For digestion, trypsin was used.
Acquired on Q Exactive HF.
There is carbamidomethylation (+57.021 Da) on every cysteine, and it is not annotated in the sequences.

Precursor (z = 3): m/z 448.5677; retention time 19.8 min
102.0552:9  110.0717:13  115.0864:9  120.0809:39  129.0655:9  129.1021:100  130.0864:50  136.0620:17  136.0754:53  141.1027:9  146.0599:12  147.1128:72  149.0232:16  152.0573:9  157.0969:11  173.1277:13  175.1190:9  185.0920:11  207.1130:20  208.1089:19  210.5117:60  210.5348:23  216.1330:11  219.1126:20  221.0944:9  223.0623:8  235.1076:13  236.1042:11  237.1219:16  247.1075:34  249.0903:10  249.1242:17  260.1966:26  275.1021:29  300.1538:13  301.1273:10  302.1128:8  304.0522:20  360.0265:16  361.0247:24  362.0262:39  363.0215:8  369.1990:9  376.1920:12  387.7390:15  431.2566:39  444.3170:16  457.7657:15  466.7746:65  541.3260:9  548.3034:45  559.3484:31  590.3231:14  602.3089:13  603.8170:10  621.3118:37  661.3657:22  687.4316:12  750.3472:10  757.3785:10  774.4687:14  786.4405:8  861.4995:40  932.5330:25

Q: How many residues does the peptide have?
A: Peptide length = 12 residues.

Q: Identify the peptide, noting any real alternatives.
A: M(+15.99)TYASSKDALLK (confidence 0.99)

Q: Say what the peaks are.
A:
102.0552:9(?)  110.0717:13(?)  115.0864:9(?)  120.0809:39(?)  129.0655:9(?)  129.1021:100(y1-18)  130.0864:50(y1-17)  136.0620:17(?)  136.0754:53(imm Y)  141.1027:9(?)  146.0599:12(?)  147.1128:72(y1)  149.0232:16(?)  152.0573:9(?)  157.0969:11(?)  173.1277:13(?)  175.1190:9(?)  185.0920:11(b2-64)  207.1130:20(?)  208.1089:19(?)  210.5117:60(?)  210.5348:23(?)  216.1330:11(?)  219.1126:20(?)  221.0944:9(a2)  223.0623:8(?)  235.1076:13(?)  236.1042:11(?)  237.1219:16(?)  247.1075:34(?)  249.0903:10(b2)  249.1242:17(?)  260.1966:26(y2)  275.1021:29(?)  300.1538:13(internal DAL)  301.1273:10(?)  302.1128:8(?)  304.0522:20(?)  360.0265:16(?)  361.0247:24(?)  362.0262:39(?)  363.0215:8(?)  369.1990:9(?)  376.1920:12(?)  387.7390:15(y7^2)  431.2566:39(y8^2)  444.3170:16(y4)  457.7657:15(y9-18^2)  466.7746:65(y9^2)  541.3260:9(y5-18)  548.3034:45(y10^2)  559.3484:31(y5)  590.3231:14(y11-17^2)  602.3089:13(?)  603.8170:10(?)  621.3118:37(?)  661.3657:22(?)  687.4316:12(y6)  750.3472:10(?)  757.3785:10(?)  774.4687:14(y7)  786.4405:8(?)  861.4995:40(y8)  932.5330:25(y9)

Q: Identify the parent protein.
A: Actin depolymerizing factor ADF (ADF, O15902), residues 85 to 96; it is shared, with other genes numbering 1.